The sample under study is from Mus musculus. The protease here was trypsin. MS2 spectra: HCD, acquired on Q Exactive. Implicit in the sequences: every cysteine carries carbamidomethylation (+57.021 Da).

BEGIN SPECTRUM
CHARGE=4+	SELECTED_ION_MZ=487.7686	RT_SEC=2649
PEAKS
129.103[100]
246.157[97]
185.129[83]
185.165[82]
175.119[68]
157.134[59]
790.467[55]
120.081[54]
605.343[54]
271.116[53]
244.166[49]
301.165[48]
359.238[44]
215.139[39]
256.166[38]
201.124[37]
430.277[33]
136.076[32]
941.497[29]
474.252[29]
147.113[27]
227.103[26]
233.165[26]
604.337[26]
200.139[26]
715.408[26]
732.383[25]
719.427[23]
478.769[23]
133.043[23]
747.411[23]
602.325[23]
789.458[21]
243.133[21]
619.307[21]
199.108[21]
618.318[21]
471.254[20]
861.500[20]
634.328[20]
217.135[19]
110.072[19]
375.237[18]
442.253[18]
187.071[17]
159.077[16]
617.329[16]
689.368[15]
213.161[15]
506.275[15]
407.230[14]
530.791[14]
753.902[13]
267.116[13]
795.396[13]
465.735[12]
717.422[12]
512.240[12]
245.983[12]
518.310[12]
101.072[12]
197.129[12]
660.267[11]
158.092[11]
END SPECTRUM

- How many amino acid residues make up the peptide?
  It contains 18 residues.

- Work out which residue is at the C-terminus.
  R (arginine).

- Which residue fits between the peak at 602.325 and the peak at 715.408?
  The gap is 113.083, which matches leucine or isoleucine (L/I), residue mass 113.084.

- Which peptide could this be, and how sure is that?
  1. VLTEKELGHPEIGDAIAR (confidence 99%)

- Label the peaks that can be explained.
  imm. H at 110.07; y1-NH3 at 158.09; y1 at 175.12; a2 at 185.17; b2 at 213.16; y2 at 246.16; internal AIA at 256.17; y3 at 359.24; y4 at 430.28; y9++ at 471.25; y6 at 602.33; b11++ at 617.33; y13++ at 689.37; y7 at 715.41; y9 at 941.50

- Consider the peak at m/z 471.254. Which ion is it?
  The ion at m/z 471.254 is y9++, corresponding to the last 9 residues (PEIGDAIAR), charge 2+.

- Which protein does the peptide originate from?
  Farnesyl pyrophosphate synthase (Fdps, Q920E5), residues 27 to 44.

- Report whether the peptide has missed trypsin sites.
  1 altogether: after K5.

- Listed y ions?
  y1, y2, y3, y4, y6, y7, y9 and y13.